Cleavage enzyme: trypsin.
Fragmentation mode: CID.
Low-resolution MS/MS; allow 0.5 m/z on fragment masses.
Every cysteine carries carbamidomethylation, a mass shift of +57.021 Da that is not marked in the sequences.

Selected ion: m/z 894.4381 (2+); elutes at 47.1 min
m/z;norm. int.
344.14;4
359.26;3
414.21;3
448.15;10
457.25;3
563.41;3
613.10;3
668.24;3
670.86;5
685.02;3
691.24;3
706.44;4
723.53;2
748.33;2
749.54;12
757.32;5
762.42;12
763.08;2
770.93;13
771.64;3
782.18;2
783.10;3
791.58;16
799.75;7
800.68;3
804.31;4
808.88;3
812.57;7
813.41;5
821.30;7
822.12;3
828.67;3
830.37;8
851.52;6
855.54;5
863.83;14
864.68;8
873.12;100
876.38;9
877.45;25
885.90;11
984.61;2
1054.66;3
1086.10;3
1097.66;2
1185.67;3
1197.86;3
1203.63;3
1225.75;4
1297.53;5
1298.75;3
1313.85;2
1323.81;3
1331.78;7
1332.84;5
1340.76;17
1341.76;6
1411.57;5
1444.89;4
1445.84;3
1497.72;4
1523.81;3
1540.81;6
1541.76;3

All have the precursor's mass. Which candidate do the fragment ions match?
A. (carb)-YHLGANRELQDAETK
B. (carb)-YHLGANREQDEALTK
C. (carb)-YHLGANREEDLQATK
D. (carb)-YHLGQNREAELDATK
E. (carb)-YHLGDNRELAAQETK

The answer is A, (carb)-YHLGANRELQDAETK. Number of matched b and y ions: 22 for A, 12 for B, 14 for C, 9 for D and 10 for E.

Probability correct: 0.90
Assigned peaks: 448.15 y(4), 563.41 y(5) +D, 1203.63 y(10), 1331.78 y(12) +GA, 1444.89 y(13) +L, 791.58 y(14)++ +H, 344.14 b(2) +(carb)-YH, 457.25 b(3) +L, 855.54 b(7), 984.61 b(8) +E, 1097.66 b(9) +L, 1225.75 b(10) +Q, 1340.76 b(11) +D, 1540.81 b(13) +AE, 770.93 b(13)++, 359.26 y(3)-H2O, 1185.67 y(10)-H2O, 1523.81 b(13)-NH3, 1332.84 y(12) 13C, 1341.76 b(11) 13C, 1445.84 y(13) 13C, 1541.76 b(13) 13C